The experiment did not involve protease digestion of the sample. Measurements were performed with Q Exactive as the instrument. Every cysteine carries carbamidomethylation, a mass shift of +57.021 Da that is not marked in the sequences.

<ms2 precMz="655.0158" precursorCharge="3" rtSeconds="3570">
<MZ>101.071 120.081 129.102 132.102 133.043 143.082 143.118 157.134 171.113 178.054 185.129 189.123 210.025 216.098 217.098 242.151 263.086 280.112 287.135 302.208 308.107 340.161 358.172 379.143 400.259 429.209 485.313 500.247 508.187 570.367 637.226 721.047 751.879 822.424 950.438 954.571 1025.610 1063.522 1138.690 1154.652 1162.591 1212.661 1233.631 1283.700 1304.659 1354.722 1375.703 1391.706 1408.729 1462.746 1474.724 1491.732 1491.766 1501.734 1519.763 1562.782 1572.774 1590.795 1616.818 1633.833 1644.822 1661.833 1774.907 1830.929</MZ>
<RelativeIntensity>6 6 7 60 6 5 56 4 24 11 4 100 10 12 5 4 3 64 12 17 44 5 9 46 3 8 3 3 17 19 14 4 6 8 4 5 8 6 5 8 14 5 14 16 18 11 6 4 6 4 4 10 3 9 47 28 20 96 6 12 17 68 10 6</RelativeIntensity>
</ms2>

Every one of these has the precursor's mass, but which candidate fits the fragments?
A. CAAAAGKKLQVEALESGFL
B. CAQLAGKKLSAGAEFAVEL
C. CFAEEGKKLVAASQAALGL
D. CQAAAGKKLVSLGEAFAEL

C, sequence CFAEEGKKLVAASQAALGL. b and y ions matched to peaks: 1 for A, 1 for B, 17 for C and 1 for D.

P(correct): 0.99
Matched peaks: 132.102 -> y1; 189.123 -> y2; 302.208 -> y3; 308.107 -> b2; 379.143 -> b3; 508.187 -> b4; 637.226 -> b5; 950.438 -> b8; 1063.522 -> b9; 1162.591 -> b10; 1233.631 -> b11; 1304.659 -> b12; 1391.706 -> b13; 1519.763 -> b14; 1590.795 -> b15; 1661.833 -> b16; 1774.907 -> b17; 171.113 -> y2-18; 1501.734 -> b14-18; 1572.774 -> b15-18; 1644.822 -> b16-17; 822.424 -> b16-18(2+); 133.043 -> a1; 280.112 -> a2; 1491.766 -> a14; 1633.833 -> a16; 143.082 -> internal AA; 157.134 -> internal AL-28; 185.129 -> internal AL; 216.098 -> internal SQ; 242.151 -> internal VAA; 287.135 -> internal ASQ; 358.172 -> internal AASQ; 101.071 -> Imm-Q; 120.081 -> Imm-F